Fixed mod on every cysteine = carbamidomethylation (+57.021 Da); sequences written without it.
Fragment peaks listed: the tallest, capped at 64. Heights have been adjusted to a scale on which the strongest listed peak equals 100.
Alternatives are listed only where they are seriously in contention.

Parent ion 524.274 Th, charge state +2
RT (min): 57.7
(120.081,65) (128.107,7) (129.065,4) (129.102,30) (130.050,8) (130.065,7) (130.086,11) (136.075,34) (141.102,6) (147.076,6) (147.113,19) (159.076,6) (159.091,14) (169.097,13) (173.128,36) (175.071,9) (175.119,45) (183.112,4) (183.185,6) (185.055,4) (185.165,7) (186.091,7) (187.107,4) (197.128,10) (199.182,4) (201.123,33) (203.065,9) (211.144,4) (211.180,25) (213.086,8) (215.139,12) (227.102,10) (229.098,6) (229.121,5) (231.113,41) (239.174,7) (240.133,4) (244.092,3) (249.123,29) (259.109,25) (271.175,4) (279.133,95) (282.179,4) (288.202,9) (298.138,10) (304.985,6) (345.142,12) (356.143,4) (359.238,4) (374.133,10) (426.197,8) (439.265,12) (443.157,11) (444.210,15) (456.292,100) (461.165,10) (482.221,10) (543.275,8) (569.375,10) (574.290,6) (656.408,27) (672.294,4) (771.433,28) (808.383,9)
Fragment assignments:
175.119	y1
288.202	y2
359.238	y3
456.292	y4
569.375	y5
656.408	y6
771.433	y7
271.175	y2-NH3
439.265	y4-NH3
259.109	b2-H2O
374.133	b3-H2O
461.165	b4-H2O
249.123	a2
282.179	internal-LPA
120.081	imm F
Peptide call: EFDSLPALR
Probability: 99%
Elemental formula: C47H74N12O15
Calculated mass: 1046.5397 Da
Explained intensity: 38%
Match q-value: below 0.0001
Protein match: Zinc finger protein 646 (Zfp646, Q6NV66)
Location: 841-849
Stretches of unproven order: E1-F2

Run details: Sample origin: Mus musculus. The peptides come from proteins digested with trypsin. The mass spectrometer used was Q Exactive HF, with HCD as the fragmentation method.